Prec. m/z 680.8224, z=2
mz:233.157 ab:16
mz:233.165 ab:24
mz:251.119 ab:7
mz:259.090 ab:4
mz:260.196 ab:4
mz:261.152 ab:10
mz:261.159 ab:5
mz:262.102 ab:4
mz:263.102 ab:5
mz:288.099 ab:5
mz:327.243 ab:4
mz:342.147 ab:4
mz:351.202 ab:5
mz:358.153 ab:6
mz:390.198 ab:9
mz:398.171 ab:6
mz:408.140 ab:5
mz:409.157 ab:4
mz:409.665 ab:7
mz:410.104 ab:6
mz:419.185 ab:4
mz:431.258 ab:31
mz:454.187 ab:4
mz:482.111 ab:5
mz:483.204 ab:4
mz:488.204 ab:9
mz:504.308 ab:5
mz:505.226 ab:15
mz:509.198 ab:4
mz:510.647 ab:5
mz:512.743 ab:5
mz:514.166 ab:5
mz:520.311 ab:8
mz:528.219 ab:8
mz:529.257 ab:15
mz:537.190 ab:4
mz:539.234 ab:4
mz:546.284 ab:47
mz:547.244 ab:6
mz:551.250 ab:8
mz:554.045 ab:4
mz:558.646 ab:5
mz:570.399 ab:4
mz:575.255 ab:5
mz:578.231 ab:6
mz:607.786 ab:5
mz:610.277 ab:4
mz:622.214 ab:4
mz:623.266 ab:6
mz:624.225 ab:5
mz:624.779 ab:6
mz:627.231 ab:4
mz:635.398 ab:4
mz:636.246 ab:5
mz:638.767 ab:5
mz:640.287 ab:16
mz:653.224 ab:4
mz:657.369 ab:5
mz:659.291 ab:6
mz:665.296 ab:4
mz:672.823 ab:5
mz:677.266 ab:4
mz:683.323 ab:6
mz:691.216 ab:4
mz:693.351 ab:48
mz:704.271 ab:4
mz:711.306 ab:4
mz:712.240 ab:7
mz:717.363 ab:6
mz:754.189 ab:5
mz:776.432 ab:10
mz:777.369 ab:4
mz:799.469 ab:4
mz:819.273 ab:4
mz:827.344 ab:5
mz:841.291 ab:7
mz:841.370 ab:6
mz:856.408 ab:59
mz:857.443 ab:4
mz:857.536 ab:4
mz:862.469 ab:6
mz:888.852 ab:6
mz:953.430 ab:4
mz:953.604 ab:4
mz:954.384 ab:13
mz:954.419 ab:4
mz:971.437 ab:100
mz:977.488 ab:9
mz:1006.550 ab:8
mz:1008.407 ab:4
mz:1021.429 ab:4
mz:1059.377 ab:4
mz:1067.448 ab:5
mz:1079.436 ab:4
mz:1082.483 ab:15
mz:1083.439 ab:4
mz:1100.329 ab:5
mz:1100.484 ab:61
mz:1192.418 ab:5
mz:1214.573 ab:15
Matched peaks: 260.196: y2+, 431.258: y4+, 546.284: y5+, 693.351: y6+, 856.408: y7+, 971.437: y8+, 1100.484: y9+, 261.159: b2+, 390.198: b3+, 505.226: b4+, 529.257: y5-NH3+, 953.430: y8-H2O+, 954.419: y8-NH3+, 1082.483: y9-H2O+, 1083.439: b9-H2O+, 233.165: a2+, 263.102: internal FD
Leading candidate: FLEDYFDGNLK
Certainty: very high
Chemical formula: C64H89N13O20 | Monoisotopic mass: 1359.6347 Da | Mass error: -3.3 ppm | Share of listed intensity explained: 49% | Backbone bonds with an ion: 7 of 10 | Source protein: Protein disulfide-isomerase A3 (PDIA3, P38657) | Residues: 352-362 | Protein's organism: Bos taurus | Precursor neutral mass: 1359.630 Da

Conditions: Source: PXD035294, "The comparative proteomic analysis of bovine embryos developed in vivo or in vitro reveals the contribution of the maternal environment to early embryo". Sample species: Bos taurus. Conditions of this sample: material: pool of 4 embryos; time: 4-6 cell stage. Peptides were produced with trypsin as the protease. Instrument for these spectra: timsTOF.